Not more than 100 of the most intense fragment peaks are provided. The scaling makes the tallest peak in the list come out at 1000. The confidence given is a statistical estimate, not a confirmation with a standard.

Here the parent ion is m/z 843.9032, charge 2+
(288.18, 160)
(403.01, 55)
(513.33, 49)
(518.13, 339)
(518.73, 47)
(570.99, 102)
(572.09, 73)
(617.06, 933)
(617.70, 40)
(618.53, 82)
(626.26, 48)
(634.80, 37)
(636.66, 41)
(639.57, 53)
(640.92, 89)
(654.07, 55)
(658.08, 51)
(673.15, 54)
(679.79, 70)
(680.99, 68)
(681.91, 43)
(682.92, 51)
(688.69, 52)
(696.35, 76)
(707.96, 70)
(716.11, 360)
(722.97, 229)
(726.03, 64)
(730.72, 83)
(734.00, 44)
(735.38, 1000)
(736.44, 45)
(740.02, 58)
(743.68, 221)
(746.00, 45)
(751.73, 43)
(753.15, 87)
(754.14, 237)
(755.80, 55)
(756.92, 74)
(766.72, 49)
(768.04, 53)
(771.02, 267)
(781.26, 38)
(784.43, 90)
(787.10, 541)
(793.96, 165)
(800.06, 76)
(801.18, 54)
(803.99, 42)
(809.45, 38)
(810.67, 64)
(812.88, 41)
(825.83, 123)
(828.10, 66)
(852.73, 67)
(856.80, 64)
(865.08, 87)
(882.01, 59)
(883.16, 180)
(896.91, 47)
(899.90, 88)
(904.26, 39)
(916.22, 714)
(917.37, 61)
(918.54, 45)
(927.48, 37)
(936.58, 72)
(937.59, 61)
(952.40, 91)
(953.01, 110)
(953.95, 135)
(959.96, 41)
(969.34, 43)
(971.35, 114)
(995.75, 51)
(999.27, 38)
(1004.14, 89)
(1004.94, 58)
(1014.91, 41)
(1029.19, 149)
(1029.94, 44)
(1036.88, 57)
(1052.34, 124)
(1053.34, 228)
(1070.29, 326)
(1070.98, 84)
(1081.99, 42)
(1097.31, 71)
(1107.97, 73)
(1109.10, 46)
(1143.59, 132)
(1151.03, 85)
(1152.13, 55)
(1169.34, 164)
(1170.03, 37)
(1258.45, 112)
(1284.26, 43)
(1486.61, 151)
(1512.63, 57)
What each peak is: 288.18 y2 +LR, 403.01 y3 +D, 518.13 y4 +D, 617.06 y5 +V, 716.11 y6 +V, 787.10 y7 +A, 916.22 y8 +E, 1029.19 y9 +L, 1143.59 y10 +N, 1258.45 y11 +D, 1486.61 y12 +C(nem), 743.68 y12^2, 658.08 b5, 771.02 b6 +L, 971.35 b8 +EA, 1070.29 b9 +V, 1169.34 b10 +V, 1284.26 b11 +D, 1512.63 b13 +DL, 640.92 b5-NH3, 753.15 b6-H2O, 754.14 b6-NH3, 883.16 b7-NH3, 1052.34 b9-H2O, 1053.34 b9-NH3, 917.37 y8 M+1
Plausible peptides:
1) VTC(nem)DNLEAVVDDLR 99%
PTMs: N-ethylmaleimide on C3; Chemical formula: C70H115N19O27S; Error: -0.7 ppm; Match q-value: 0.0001; Precursor neutral mass: 1685.792 Da

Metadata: The enzyme used for digestion was trypsin. Mass spectrometer: Orbitrap Fusion Lumos. Fragmentation method: CID. Fragment masses are of low resolution, good to about 0.5 m/z.